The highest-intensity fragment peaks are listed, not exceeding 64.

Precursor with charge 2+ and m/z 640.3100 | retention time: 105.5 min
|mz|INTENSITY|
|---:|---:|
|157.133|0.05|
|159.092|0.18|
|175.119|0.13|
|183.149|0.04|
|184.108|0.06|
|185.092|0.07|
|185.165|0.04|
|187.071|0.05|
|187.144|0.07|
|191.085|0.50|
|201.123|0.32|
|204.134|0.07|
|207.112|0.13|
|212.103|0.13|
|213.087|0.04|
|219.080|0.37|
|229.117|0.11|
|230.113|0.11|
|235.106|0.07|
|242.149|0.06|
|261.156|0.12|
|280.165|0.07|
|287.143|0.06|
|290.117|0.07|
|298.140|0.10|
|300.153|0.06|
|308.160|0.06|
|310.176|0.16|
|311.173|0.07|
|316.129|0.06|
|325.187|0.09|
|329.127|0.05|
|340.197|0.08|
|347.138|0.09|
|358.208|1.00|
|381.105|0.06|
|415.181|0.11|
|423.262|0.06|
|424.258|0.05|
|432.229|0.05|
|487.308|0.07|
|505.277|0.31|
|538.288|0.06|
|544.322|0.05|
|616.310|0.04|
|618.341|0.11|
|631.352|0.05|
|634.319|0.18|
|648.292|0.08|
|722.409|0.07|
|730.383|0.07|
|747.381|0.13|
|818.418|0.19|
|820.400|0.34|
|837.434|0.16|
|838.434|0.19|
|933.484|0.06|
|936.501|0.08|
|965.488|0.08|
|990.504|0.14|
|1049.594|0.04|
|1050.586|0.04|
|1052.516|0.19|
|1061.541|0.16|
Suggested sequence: SMAGLWEFPGGK (0.99)
Mods: none
Formula: C59H86N14O16S
Error: -1.0 ppm
Share of listed intensity explained: 50%
Cleavages seen: 9 of 11
Taxon: Ruegeria pomeroyi
Residues whose order the peaks leave open: S1-M2, G11-K12
Annotation:
- 159.092: imm W
- 191.085: a2
- 204.134: y2
- 212.103: int(PGG)
- 219.080: b2
- 242.149: int(AGL)
- 261.156: y3
- 290.117: b3
- 316.129: int(WE)
- 329.127: b4-H2O
- 340.197: y4-H2O
- 347.138: b4
- 358.208: y4
- 505.277: y5
- 616.310: y6-H2O
- 634.319: y6
- 820.400: y7
- 933.484: y8
- 990.504: y9
- 1061.541: y10
Looks chimeric with: QTLVDALDIYK, 2+, precursor 639.85. Ions: b2 230.113, y2 310.176, y3 423.262, y4 538.288, y6 722.409, y7 837.434, y8 936.501, y9 1049.594

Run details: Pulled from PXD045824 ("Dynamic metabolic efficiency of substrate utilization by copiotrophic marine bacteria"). Species in the dataset: Alteromonas macleodii and Ruegeria pomeroyi DSS-3. The protein sample was treated with trypsin for digestion. Acquisition instrument: Orbitrap Fusion.